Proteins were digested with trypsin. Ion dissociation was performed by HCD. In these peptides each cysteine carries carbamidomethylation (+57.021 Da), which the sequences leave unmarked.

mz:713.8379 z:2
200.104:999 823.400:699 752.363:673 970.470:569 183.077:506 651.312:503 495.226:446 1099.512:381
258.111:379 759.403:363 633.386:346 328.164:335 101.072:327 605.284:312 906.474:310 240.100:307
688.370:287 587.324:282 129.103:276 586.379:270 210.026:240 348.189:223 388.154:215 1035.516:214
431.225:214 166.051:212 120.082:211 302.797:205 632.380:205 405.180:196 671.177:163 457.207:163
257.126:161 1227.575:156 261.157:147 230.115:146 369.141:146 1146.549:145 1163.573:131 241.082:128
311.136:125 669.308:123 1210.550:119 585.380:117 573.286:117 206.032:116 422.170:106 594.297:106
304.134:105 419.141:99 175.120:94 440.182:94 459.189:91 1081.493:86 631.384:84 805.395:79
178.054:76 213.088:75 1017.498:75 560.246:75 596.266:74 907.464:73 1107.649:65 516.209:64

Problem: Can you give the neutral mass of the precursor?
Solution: The expression (m/z − 1.00728) × 2 evaluates to 1425.661 Da.

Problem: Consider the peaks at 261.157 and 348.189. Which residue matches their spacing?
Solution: The difference is 87.032, which corresponds to serine (S), residue mass 87.032.

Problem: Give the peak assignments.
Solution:
- b2, 200.104
- y8, 823.400
- y7, 752.363
- y9, 970.470
- b2-NH3, 183.077
- y6, 651.312
- y4, 495.226
- y10, 1099.512
- int QE, 258.111
- y8-CH4SO, 759.403
- b3, 328.164
- imm Q, 101.072
- y11-H2O 2+, 605.284
- y9-CH4SO, 906.474
- int QE-H2O, 240.100
- y7-CH4SO, 688.370
- y1-H2O, 129.103
- y3, 348.189
- y10-CH4SO, 1035.516
- y4-CH4SO, 431.225
- imm F, 120.082
- int QEF, 405.180
- b4, 457.207
- int QQ, 257.126
- y11, 1227.575
- y2, 261.157
- int ATG, 230.115
- y11-CH4SO, 1163.573
- b3-NH3, 311.136
- y12-H2O 2+, 669.308
- y11-NH3, 1210.550
- y5, 594.297
- int GVM(+15.99), 304.134
- b4-NH3, 440.182
- y10-H2O, 1081.493
- y8-H2O, 805.395

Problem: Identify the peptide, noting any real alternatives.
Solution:
1. AQQEFATGVM(+15.99)SNK 0.99

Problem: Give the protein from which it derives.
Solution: Secretory carrier-associated membrane protein 1 (Scamp1, Q8K021, Mus musculus), residues 299 to 311 (not unique: other genes encoding it, 1).

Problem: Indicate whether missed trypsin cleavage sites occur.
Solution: No.

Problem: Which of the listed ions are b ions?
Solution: b2, b3 and b4.